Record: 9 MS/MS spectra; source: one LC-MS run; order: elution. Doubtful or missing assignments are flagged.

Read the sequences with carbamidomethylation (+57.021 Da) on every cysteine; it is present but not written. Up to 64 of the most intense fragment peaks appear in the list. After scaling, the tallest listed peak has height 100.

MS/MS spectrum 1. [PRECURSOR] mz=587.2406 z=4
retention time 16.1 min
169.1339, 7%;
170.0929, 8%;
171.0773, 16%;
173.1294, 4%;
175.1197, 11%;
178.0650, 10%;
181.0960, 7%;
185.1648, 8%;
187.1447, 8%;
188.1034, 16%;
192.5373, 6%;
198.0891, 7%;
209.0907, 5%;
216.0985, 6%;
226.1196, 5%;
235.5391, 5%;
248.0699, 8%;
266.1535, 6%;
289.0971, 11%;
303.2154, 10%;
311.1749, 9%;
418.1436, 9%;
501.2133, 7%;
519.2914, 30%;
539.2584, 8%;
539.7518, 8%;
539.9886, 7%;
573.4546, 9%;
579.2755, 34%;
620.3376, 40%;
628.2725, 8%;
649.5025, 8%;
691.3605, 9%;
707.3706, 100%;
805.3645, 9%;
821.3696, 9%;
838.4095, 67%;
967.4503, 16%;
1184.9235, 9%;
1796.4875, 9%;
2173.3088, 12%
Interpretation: NTLMHSCSCCQEMSTSERK (prob. 90%)
Calculated mass: 2344.9327 Da | Backbone bonds with an ion: 8 of 18 | Stretches of unproven order: N1-T2, L3-C9, C10-Q11, S16-E17, R18-K19
Fragment matches:
707.3706 y6
838.4095 y7
620.3376 y5
579.2755 b5-18
519.2914 y4
967.4503 y8
188.1034 a2
289.0971 int(CQ)
303.2154 y2
418.1436 int(CQE)
311.1749 b3-18
539.2584 y9-18(2+)
539.7518 y9-17(2+)
628.2725 y10(2+)
248.0699 int(SC)
198.0891 b2-18
216.0985 b2

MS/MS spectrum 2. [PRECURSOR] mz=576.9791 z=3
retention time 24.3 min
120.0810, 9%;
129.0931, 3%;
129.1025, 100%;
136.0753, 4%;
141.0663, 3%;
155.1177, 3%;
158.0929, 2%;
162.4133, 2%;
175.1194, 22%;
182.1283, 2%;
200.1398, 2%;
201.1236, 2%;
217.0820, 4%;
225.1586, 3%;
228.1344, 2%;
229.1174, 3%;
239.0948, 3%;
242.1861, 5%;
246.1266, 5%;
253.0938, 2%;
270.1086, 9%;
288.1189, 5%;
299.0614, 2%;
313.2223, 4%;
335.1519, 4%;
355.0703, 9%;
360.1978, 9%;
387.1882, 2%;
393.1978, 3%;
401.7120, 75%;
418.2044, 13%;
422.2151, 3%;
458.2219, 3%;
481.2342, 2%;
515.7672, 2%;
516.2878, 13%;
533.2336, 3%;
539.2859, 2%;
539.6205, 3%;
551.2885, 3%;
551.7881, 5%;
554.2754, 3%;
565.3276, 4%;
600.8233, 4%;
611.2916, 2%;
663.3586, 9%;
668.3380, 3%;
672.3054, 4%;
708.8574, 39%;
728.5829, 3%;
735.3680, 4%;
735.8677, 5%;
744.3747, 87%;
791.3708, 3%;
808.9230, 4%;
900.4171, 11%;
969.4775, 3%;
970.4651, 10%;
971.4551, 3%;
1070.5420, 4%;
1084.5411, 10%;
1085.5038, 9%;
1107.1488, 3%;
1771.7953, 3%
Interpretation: LKASEVAIDIRDNER (prob. 99%)
Calculated mass: 1727.9166 Da | Backbone bonds with an ion: 10 of 14 | Stretches of unproven order: S4-E5, I8-D9, I10-R11, N13-E14
Fragment matches:
744.3747 y13(2+)
401.7120 y6(2+)
708.8574 y12(2+)
175.1194 y1
418.2044 y3
900.4171 y7-17
1084.5411 y9-17
270.1086 int(ASE-18)
735.8677 y13-17(2+)
242.1861 b2
288.1189 int(ASE)
600.8233 y10(2+)
735.3680 y13-18(2+)
217.0820 int(SE)
313.2223 b3
672.3054 y5-17
393.1978 y6-17(2+)
533.2336 y4
229.1174 int(EV)
539.6205 y14(3+) iso1
551.2885 y9(2+)
225.1586 b2-17
387.1882 int(ASEV)
515.7672 y8(2+)
158.0929 y1-17
539.2859 y14(3+)
201.1236 int(EV-28)
200.1398 int(KA)

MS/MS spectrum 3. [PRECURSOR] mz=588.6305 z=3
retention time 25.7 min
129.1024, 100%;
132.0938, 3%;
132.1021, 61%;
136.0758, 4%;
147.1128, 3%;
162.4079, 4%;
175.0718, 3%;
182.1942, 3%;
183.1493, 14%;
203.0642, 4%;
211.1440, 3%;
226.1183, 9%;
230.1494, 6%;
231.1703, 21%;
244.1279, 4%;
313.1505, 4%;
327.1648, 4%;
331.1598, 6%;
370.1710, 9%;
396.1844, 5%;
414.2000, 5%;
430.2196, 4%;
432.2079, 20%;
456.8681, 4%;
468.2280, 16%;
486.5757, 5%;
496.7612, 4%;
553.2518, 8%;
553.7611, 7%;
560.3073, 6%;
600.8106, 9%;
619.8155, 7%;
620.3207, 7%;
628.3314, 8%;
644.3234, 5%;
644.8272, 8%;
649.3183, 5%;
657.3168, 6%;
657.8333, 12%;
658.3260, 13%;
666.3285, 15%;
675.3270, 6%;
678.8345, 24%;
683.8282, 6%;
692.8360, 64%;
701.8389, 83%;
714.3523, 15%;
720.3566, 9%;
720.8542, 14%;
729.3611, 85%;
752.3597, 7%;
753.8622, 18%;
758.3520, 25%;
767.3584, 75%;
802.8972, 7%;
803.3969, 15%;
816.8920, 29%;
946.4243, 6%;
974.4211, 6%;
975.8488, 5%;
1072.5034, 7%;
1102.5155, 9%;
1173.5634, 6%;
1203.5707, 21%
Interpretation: SDKTKDCNRPISMVL (prob. 99%)
Calculated mass: 1762.8706 Da | Backbone bonds with an ion: 10 of 14 | Stretches of unproven order: S1-D2, C7-R9, P10-I11
Fragment matches:
701.8389 b12(2+)
767.3584 b13(2+)
692.8360 b12-18(2+)
132.1021 y1
816.8920 b14(2+)
758.3520 b13-18(2+)
231.1703 y2
432.2079 b4
183.1493 int(PI-28)
658.3260 b11(2+)
657.8333 y11-18(2+)
553.2518 b9(2+)
657.3168 b6-18
230.1494 int(KT)
331.1598 b3
675.3270 b6
560.3073 b5
414.2000 b4-18
649.3183 b11-18(2+)
313.1505 b3-18
244.1279 int(DK)
203.0642 b2
175.0718 a2
211.1440 int(PI)

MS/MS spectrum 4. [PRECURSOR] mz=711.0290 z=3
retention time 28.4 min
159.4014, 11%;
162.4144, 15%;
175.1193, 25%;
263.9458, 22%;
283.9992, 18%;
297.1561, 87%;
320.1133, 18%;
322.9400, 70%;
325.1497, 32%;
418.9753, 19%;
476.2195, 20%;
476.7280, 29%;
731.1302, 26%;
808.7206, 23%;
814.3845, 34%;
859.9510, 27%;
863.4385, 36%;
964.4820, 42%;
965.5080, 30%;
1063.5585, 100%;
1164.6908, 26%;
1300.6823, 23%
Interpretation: QGGVASGFQHVVTNDMTVKR (prob. 90%)
Calculated mass: 2130.0640 Da | Backbone bonds with an ion: 5 of 19 | Stretches of unproven order: Q1-A5, S6-V11, N14-K19
Fragment matches:
1063.5585 y9
964.4820 y8
863.4385 y7
814.3845 b9-18
325.1497 b4-17
859.9510 y15(2+)
175.1193 y1
476.2195 b10-18(2+)

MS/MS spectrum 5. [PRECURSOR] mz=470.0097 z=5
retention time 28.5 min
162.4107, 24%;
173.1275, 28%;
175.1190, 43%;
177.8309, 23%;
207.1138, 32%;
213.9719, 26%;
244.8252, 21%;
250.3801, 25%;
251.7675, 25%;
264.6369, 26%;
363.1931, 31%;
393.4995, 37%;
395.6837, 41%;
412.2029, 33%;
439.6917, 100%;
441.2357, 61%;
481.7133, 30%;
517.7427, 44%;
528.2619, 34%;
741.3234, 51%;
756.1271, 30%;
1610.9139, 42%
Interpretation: RFHSFDGNCFSLHGDCVYK (prob. 90%)
Calculated mass: 2345.0106 Da | Backbone bonds with an ion: 5 of 18 | Stretches of unproven order: R1-H3, F5-D6, G7-L12, G14-K19
Fragment matches:
439.6917 y7(2+)
441.2357 b3
741.3234 y6
395.6837 b6(2+)
528.2619 b4
264.6369 b4(2+)

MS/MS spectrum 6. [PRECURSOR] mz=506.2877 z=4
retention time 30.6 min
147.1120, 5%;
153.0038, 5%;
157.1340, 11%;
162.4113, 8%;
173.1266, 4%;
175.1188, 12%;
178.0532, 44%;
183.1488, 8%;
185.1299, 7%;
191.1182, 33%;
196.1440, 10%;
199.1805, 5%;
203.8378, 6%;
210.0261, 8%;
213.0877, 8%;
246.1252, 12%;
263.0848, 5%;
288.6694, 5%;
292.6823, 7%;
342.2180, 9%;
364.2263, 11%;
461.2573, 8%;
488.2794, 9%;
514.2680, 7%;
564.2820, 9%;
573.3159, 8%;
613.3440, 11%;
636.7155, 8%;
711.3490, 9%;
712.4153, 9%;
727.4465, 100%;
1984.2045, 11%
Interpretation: not identified

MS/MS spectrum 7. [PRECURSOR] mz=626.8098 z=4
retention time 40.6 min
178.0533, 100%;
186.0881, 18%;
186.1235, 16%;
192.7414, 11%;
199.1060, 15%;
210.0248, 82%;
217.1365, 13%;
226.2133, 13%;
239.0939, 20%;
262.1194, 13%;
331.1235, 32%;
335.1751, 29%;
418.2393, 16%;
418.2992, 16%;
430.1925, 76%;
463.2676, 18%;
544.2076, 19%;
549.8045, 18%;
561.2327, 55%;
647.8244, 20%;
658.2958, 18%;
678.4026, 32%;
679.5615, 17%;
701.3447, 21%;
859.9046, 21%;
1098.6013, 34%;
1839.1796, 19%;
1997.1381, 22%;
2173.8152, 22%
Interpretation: TDNVMILGDFNADGSYLSKKGMK (prob. 90%)
Calculated mass: 2503.2087 Da | Backbone bonds with an ion: 7 of 22 | Stretches of unproven order: T1-N3, I6-D13, G14-L17, S18-K19, G21-K23
Fragment matches:
430.1925 b4
561.2327 b5
1098.6013 y10
678.4026 y6
331.1235 b3
335.1751 y3
544.2076 b5-17
463.2676 y4
549.8045 y10(2+)

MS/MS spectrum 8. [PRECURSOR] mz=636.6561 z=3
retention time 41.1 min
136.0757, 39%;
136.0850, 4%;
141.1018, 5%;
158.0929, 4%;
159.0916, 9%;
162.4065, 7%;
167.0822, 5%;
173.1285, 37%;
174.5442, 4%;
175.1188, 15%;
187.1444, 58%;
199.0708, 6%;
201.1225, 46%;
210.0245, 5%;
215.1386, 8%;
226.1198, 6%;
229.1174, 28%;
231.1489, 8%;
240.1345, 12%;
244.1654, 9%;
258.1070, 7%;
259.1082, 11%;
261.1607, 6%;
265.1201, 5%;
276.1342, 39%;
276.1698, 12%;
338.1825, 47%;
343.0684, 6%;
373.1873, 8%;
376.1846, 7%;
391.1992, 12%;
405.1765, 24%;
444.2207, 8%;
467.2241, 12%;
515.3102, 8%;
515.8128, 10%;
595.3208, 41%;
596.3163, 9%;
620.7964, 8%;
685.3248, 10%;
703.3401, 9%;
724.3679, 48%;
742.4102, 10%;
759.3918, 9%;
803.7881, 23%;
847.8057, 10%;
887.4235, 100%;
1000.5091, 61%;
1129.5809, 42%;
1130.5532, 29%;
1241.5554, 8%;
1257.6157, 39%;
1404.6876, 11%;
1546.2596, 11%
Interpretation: FKDIFQEIYEKEYR (prob. 99%)
Calculated mass: 1906.9465 Da | Backbone bonds with an ion: 11 of 13 | Stretches of unproven order: F1-K2, Q6-E7
Fragment matches:
887.4235 y6
1000.5091 y7
724.3679 y5
338.1825 y2
201.1225 int(DI-28)
595.3208 y4
136.0757 imm(Y)
276.1342 int(FQ)
1257.6157 y9
229.1174 int(DI)
405.1765 int(FQE)
175.1188 y1
467.2241 y3
391.1992 b3
276.1698 b2
1404.6876 y10
759.3918 y11(2+)
444.2207 y6(2+)
373.1873 b3-18
620.7964 y9-17(2+)
258.1070 int(QE)
376.1846 int(DIF)
261.1607 int(IF)
158.0929 y1-17

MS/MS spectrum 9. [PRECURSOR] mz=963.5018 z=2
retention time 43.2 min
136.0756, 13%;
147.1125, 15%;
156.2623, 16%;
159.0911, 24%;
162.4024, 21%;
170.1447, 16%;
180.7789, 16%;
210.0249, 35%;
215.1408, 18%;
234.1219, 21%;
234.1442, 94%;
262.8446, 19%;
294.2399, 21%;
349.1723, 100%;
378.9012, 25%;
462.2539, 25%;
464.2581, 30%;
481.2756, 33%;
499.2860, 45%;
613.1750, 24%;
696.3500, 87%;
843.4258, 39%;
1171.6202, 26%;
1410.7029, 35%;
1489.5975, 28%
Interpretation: ELKQQQSQIFSFLDSK (prob. 99%)
Calculated mass: 1924.9894 Da | Backbone bonds with an ion: 7 of 15 | Stretches of unproven order: E1-Q4, Q5-I9, S11-F12
Fragment matches:
349.1723 y3
234.1442 y2
696.3500 y6
499.2860 b4
843.4258 y7
1410.7029 y12-17
481.2756 b4-18
462.2539 y4
215.1408 a2
147.1125 y1

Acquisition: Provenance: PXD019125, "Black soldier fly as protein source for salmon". Sample: Salmo salar. Sample conditions: material: skin mucus; time: 7 weeks of feeding. Proteins were subjected to digestion with trypsin. Tandem mass spectra were obtained on Q Exactive by means of HCD fragmentation.